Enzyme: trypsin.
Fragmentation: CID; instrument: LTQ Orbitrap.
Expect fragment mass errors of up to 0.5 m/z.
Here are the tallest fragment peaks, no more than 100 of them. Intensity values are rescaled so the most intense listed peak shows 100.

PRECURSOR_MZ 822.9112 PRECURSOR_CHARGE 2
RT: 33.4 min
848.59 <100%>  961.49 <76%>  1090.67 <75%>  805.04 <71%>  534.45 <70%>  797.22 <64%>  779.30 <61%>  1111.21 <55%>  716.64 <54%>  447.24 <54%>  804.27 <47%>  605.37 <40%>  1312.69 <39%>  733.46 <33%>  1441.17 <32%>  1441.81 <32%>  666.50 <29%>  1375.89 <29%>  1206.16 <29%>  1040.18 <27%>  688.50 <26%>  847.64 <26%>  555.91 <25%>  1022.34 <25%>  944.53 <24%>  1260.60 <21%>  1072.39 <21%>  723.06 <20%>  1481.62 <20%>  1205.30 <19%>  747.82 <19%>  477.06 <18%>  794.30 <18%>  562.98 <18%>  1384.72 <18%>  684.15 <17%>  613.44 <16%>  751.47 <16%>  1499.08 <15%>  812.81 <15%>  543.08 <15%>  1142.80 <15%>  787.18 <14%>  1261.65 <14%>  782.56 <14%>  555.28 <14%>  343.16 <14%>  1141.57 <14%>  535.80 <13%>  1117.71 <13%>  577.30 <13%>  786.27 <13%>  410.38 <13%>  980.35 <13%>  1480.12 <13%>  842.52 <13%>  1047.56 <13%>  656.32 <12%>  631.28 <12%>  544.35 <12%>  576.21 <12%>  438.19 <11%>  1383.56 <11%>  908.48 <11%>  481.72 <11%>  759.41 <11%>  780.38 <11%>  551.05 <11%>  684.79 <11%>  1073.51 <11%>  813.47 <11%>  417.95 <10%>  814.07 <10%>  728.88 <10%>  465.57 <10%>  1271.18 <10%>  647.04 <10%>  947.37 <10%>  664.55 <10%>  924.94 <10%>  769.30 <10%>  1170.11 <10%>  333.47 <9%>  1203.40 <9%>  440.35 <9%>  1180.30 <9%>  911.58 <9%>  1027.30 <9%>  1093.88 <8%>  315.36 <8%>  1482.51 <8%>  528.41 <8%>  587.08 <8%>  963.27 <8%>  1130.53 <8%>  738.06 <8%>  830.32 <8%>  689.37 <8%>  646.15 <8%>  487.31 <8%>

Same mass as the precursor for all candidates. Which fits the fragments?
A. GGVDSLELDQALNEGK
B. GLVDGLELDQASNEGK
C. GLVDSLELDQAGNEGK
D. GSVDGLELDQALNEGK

B fits best. Matched b and y ions by option: 10 for A, 24 for B, 13 for C and 9 for D.

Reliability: 99%
Explained peaks: [(447.24, "y4"), (534.45, "y5"), (605.37, "y6"), (733.46, "y7"), (848.59, "y8"), (961.49, "y9"), (1090.67, "y10"), (1260.60, "y12"), (1375.89, "y13"), (688.50, "y13^2"), (738.06, "y14^2"), (555.28, "b6"), (1312.69, "b13"), (1441.81, "b14"), (830.32, "y8-H2O"), (944.53, "y9-NH3"), (666.50, "b7-H2O"), (814.07, "precursor-H2O^2"), (1261.65, "y12 iso1")]